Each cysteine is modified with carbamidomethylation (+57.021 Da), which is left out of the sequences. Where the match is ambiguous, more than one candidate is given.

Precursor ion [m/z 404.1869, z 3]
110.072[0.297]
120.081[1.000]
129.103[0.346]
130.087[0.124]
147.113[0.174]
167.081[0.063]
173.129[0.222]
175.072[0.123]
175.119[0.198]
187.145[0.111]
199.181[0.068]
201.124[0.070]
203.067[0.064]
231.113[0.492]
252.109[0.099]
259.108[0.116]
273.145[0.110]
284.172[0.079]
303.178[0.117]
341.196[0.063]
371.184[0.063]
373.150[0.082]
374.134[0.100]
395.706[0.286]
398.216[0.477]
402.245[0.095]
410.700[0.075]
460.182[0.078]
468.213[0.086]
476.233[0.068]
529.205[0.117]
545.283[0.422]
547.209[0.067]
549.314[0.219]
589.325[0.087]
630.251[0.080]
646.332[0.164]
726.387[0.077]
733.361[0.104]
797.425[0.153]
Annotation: y1 +K (147.113) | y2 +H (284.172) | y3 +G (341.196) | y4 +G (398.216) | y5 +F (545.283) | y5 2+ (273.145) | y6 +T (646.332) | y7 +S (733.361) | y8 2+ +S (410.700) | y9 2+ +D (468.213) | y1-H2O (129.103) | y1-NH3 (130.087) | b2-NH3 (259.108) | b3-H2O (373.150) | b3-NH3 (374.134) | b4-H2O (460.182) | b5-H2O (547.209) | internal SS (175.072) | internal DS (203.067) | internal GGH (252.109) | imm H (110.072) | imm F (120.081)
Candidate: QFDSSTFGGHK
Confidence in the match: confident
Mods: none
Elemental formula: C53H75N15O18
Error: -2.1 ppm
Backbone bonds with an ion: 9 of 10
Source protein: Tyrosine-protein kinase ABL1 (ABL1, P00519)
Location: 746-756
Precursor neutral mass: 1209.539 Da
Residues the ladder does not order: Q1-F2

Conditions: organism=Homo sapiens. Conditions of this sample: material: cultured breast cancer cells. For digestion, trypsin was used. Fragmentation was carried out by HCD.